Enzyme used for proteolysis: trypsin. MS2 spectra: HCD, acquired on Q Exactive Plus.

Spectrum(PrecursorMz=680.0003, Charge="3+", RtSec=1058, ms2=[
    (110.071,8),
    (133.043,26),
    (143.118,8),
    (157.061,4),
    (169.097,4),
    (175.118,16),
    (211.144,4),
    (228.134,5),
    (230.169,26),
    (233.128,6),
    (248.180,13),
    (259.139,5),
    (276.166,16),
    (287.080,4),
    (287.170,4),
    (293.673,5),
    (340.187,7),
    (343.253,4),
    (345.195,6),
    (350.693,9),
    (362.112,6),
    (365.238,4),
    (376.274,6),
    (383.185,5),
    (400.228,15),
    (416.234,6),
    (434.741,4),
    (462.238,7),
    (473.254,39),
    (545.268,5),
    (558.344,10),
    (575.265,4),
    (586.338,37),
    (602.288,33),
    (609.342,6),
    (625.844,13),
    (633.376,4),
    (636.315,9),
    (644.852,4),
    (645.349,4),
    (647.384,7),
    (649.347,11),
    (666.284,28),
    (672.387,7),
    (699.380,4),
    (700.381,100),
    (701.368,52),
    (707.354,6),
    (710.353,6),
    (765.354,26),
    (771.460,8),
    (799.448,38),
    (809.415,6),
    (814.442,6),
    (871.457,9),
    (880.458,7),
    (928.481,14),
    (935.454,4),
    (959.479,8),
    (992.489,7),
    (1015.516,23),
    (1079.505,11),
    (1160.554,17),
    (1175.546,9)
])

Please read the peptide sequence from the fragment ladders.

Neutral mass 2036.979 Da (precursor m/z 680.0003, 3+).

With water plus a proton (19.018) as the starting point, the y ladder from the C-terminus reads:
y1 175.118: +156.100 = R
y2 276.166: +101.048 = T
y 666.284: +390.118 = an unread stretch
y 765.354: +99.070 = V
y 935.454: +170.100 = a gap, perhaps A + V, or G + L/I
y 992.489: +57.035 = G
y 1079.505: +87.016 = S
Whole peptide (MH+) minus the last y ion: 958.48 = an unread stretch

b ladder (N-terminus first), start = proton (1.007):
b1 345.195: +344.188 = D with the terminal +229.16
b2 416.234: +71.039 = A
b3 473.254: +57.020 = G
b4 586.338: +113.084 = L/I
b5 700.381: +114.043 = N
b6 799.448: +99.067 = V
b7 959.479: +160.031 = C(+57.02)
b 1160.554: +201.075 = a gap, perhaps N + S

Given the precursor mass, the b ion at 1160.554 and the y ion at 935.454 break bonds that are 57.01 apart: G
Given the precursor mass, the b ion at 1160.554 and the y ion at 765.354 break bonds that are 113.09 apart: L/I

Putting the steps together: [+229.1629]-DAGLNVC[+57.0215]SGGLV[390.118 Da]TR. This is not a full sequence. Mass does not tell L from I, so L stands for either.

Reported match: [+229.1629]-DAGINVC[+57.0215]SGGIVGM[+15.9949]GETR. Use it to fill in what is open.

Gap 390.118 -> GM[+15.9949]GE (390.121)
Total: 2036.982 Da calculated, 2036.979 Da from the precursor.

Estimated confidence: very strong
Marked peaks:
133.043: imm. C(cam)
175.118: y1
228.134: internal IN
230.169: intact tag
259.139: y2-NH3
276.166: y2
345.195: b1
362.112: internal C[+57.0215]SGG
383.185: y7 2+
416.234: b2
473.254: b3
545.268: y5-CH4SO
558.344: a4
586.338: b4
602.288: y6-CH4SO
666.284: y6
672.387: a5
700.381: b5
765.354: y7
799.448: b6
814.442: y8-CH4SO
871.457: y9-CH4SO
928.481: y10-CH4SO
935.454: y9
959.479: b7
992.489: y10
1015.516: y11-CH4SO
1079.505: y11
1160.554: b10
1175.546: y12-CH4SO